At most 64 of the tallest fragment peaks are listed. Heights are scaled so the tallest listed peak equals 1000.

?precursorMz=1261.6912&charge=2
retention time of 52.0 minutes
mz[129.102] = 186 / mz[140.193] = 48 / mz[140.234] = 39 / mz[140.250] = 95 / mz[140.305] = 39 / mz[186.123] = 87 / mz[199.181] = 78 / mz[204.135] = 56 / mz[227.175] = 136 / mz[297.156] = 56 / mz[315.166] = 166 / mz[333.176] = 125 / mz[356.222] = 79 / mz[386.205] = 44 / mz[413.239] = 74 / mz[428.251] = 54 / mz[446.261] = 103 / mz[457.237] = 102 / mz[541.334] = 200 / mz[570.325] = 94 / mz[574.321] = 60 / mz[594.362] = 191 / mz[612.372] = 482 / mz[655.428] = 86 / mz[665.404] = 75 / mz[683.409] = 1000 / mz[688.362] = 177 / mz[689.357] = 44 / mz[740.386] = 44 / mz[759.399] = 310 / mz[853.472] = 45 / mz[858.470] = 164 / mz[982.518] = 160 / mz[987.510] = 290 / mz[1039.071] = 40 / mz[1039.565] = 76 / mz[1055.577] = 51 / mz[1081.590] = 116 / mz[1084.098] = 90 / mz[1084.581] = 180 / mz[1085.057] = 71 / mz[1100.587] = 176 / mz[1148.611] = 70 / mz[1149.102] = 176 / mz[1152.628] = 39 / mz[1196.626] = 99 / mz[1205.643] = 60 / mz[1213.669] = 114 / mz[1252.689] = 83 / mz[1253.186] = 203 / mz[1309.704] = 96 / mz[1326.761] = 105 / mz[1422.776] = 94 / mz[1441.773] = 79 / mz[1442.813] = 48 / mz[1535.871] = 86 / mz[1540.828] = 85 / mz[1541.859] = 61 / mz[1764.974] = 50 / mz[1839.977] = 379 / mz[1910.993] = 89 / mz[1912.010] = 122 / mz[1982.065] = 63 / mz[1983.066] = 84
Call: ILEGKAAPSDVDLLIEVANQIEGK, high, 99%
Modified residues: none; Formula: C111H188N28O38; Calculated monoisotopic mass: 2521.3639 Da; Precursor error: +1.6 ppm; Matched intensity: 83%; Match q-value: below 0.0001; From protein: NADH dehydrogenase (Quinone) (Amuc_1612, B2ULY8); Residues: 393-416; Stretches of unproven order: P8-D10, G23-K24
Fragment matches: y1-H2O at 129.102; y2-H2O at 186.123; a2 at 199.181; y2 at 204.135; b2 at 227.175; y3-H2O at 315.166; y3 at 333.176; b3 at 356.222; EGKA internal at 386.205; b4 at 413.239; y4-H2O at 428.251; y4 at 446.261; b5 at 541.334; y5 at 574.321; b6-H2O at 594.362; b6 at 612.372; b7-H2O at 665.404; b7 at 683.409; y6 at 688.362; y7 at 759.399; y8 at 858.470; b10 at 982.518; y9 at 987.510; b20^2+ at 1039.071; b20^2+ isotope at 1039.565; y20^2+ at 1055.577; b11 at 1081.590; y21^2+ at 1084.098; y10 at 1100.587; y22^2+ at 1148.611; b12 at 1196.626; y11 at 1213.669; parent-H2O^2+ at 1252.689; parent-NH3^2+ at 1253.186; b13 at 1309.704; y12 at 1326.761; b14 at 1422.776; y13 at 1441.773; b15 at 1535.871; y14 at 1540.828; y17 at 1839.977; y18 at 1910.993; y18 isotope at 1912.010; y19 at 1982.065; y19 isotope at 1983.066

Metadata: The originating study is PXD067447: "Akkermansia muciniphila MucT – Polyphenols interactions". The origin of the sample is Akkermansia muciniphila ATCC BAA-835. Experimental condition: strain: MucT (ATCC BAA-835); material: cells; medium: basal medium; treatment: vehicle control; time: 12 h. Digestion protease: trypsin. The fragmentation method was HCD, and the measurements were made on Orbitrap Exploris 480.